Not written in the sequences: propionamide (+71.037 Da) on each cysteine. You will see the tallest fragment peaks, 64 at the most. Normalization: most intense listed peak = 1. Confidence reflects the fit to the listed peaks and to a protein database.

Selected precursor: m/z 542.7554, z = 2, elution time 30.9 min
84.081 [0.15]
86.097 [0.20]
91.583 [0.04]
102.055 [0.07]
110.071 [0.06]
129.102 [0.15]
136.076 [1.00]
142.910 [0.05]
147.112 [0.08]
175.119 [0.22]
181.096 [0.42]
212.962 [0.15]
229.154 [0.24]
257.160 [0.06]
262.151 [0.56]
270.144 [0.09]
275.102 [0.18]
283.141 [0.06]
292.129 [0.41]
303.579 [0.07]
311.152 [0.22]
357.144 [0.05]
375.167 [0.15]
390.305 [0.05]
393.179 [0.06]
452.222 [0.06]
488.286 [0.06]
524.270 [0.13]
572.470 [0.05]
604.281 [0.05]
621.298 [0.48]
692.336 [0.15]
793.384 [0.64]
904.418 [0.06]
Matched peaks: {"y1+": 175.119, "y2+": 262.151, "y5+": 621.298, "y5++": 311.152, "y6+": 692.336, "y7+": 793.384, "b2+": 292.129, "b3+": 393.179, "y8-NH3+": 904.418, "y8-H2O++": 452.222, "b2-NH3+": 275.102, "b3-H2O+": 375.167, "int TAP": 270.144, "imm Y": 136.076}
Assignment: YQTAPFDSR
Probability correct: 0.99
Mods: none; Theoretical neutral mass: 1083.4985 Da; Precursor error: -2.1 ppm; Taxon: Bos taurus; Neutral mass: 1083.496 Da; Specificity: one end was not made by the enzyme; Residues whose order the peaks leave open: Y1-Q2, P5-D7

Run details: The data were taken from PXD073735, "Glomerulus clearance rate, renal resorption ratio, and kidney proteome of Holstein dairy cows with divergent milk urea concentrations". Species of origin: Bos taurus. Sample conditions: strain: German Holstein; material: kidney cortex and medulla; medium: total mixed ration, 15% crude protein. The digest was prepared with trypsin. MS instrument: Q Exactive HF.